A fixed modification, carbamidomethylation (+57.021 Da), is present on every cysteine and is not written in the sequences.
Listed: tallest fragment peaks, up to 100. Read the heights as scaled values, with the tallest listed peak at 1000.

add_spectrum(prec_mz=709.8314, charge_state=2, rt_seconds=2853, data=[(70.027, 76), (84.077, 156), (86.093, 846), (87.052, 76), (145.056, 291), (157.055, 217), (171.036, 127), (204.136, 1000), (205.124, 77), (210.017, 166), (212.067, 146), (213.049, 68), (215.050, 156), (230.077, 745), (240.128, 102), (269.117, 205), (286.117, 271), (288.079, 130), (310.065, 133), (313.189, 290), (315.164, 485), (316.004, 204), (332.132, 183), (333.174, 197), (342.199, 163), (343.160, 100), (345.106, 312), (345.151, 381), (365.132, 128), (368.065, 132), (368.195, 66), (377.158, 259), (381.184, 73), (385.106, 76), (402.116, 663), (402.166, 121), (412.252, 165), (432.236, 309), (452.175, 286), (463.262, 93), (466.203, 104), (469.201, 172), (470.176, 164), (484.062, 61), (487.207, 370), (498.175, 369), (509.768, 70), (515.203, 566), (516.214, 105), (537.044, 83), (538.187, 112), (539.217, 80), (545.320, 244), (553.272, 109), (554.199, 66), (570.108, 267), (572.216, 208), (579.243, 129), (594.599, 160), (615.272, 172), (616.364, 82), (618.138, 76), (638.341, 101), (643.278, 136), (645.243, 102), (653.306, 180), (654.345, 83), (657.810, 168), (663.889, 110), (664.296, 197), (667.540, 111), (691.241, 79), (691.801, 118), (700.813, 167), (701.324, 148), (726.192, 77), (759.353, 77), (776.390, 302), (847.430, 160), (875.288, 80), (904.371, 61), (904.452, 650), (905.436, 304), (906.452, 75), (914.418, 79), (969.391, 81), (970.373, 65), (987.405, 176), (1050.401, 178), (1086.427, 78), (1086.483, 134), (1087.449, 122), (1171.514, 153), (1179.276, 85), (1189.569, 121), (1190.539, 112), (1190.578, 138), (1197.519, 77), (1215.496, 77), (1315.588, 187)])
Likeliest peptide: NDDGLGACAIVEGK (near certain)
PTMs: only the fixed ones
Chemical formula: C57H95N17O23S
Calculated mass: 1417.6507 Da
Error: -1.8 ppm
Intensity explained: 38%
Species: Haloferax mediterranei
Measured neutral mass: 1417.648 Da
Fragment ions: 204.136 is y2, 333.174 is y3, 545.320 is y5, 616.364 is y6, 776.390 is y7, 847.430 is y8, 904.452 is y9, 1189.569 is y12, 230.077 is b2, 345.106 is b3, 515.203 is b5, 643.278 is b7, 987.405 is b10, 1086.483 is b11, 315.164 is y3-H2O, 212.067 is b2-H2O, 213.049 is b2-NH3, 385.106 is b4-NH3, 498.175 is b5-NH3, 969.391 is b10-H2O, 1197.519 is b12-H2O, 615.272 is a7, 700.813 is precursor-H2O 2+, 701.324 is precursor-NH3 2+, 288.079 is int. DDG, 342.199 is int. IVE, 343.160 is int. DGLG, 1190.578 is y12 13C

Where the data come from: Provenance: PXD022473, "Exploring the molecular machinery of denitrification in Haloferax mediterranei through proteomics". Source organism: Haloferax mediterranei ATCC 33500. Conditions of this sample: strain: R-4 (ATCC 33500); material: membrane fraction (detergent micelles); genotype: wild type; treatment: anaerobic with 50 mM nitrate (denitrifying); time: 6 days anaerobic incubation; medium: 20% salt water with 0.5% yeast extract; extract: Triton X-100 solubilised membrane proteins; method: reversed-phase peptide LC, positive ESI QTOF, Auto MS/MS. Digested with trypsin. Ion dissociation was performed by CID.